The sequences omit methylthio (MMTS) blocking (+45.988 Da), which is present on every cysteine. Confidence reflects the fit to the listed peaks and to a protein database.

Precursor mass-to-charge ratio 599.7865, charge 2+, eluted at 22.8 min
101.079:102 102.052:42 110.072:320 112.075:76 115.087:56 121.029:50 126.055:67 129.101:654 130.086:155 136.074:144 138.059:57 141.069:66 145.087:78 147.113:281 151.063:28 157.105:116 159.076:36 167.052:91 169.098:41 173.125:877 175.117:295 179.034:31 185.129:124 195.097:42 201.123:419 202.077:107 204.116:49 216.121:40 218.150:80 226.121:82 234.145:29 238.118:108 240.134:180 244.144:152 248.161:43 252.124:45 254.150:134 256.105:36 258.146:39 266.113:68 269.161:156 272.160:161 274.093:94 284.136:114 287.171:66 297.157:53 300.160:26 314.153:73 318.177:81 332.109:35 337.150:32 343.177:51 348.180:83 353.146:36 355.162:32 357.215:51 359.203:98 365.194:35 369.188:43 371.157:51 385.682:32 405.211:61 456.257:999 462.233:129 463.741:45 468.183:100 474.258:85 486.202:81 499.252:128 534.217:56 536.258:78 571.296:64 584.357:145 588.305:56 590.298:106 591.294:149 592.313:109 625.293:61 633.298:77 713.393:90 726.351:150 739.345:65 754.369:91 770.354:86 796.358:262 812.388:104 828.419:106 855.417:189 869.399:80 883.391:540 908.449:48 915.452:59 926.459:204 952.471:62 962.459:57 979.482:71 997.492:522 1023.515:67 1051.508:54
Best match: [Gln->pyro-Glu]-QTASDEKPPSR
Confidence in the match: confident
Modified residues: cyclisation to pyroglutamate on the N-terminus | Chemical formula: C49H79N15O20 | Theoretical neutral mass: 1197.5626 Da | Bond coverage: 7 of 10 | Order not fixed by the main ion series: Q1-A3, P9-S10
Explained peaks:
m/z 456.257: y4
m/z 175.117: y1
m/z 584.357: y5
m/z 828.419: y7
m/z 359.203: y3
m/z 713.393: y6
m/z 266.113: b3-H2O
m/z 915.452: y8
m/z 371.157: b4
m/z 353.146: b4-H2O

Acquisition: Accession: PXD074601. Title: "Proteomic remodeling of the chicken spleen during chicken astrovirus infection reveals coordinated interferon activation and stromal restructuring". Derived from Gallus gallus. Recorded for this sample: strain: specific-pathogen-free White Leghorn; material: spleen; time: 4 days post-infection. Proteolysis: trypsin. The mass spectrometer used for acquisition was Q Exactive.